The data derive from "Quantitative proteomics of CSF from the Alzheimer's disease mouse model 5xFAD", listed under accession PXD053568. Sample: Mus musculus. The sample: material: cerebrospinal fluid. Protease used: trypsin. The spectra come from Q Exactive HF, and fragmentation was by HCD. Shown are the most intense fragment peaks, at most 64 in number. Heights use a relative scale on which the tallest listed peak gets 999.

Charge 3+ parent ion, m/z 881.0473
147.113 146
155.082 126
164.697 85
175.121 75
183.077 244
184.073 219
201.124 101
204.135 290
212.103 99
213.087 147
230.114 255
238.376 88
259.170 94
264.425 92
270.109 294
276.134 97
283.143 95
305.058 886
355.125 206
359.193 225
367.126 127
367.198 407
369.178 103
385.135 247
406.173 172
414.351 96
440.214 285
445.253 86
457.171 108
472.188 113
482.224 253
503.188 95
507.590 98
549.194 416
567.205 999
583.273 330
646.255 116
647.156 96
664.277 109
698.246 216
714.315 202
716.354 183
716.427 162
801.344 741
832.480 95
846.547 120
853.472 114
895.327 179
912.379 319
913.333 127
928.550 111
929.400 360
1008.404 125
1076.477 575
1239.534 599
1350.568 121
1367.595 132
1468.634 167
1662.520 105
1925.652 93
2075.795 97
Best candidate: (-17.03)-QADGPDMQSLFTQYFQSMTDYGK
Conf.: 0.99
PTMs: cyclisation to pyroglutamate on the N-terminus; Formula: C116H165N27O40S2; Calculated mass: 2640.1149 Da; Error: +2.0 ppm; Matched intensity: 66%; Cleavages seen: 17 of 22; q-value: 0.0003; From protein: Apolipoprotein A-II (Apoa2, P09813); Taxon: Mus musculus; Residues the ladder does not order: Q1-A2, D3-G4, P5-D6, Q8-S9, L10-F11
Peak assignments:
147.11  y1+
155.08  a2+
183.08  b2+
201.12  int. SL
204.14  y2+
212.10  int. TQ-H2O
213.09  int. PD
230.11  int. TQ
270.11  a3+
276.13  int. FQ
355.13  b4+
367.20  y3+
385.14  int. DGPD
472.19  int. PDMQ
482.22  y4+
549.19  b6-H2O+
567.21  b6+
583.27  y5+
698.25  b7+
714.32  y6+
801.34  y7+
895.33  b9-H2O+
912.38  y8-NH3+
913.33  b9+
929.40  y8+
1008.40  b10-H2O+
1076.48  y9+
1239.53  y10+
1350.57  y11-NH3+
1367.60  y11+
1468.63  y12+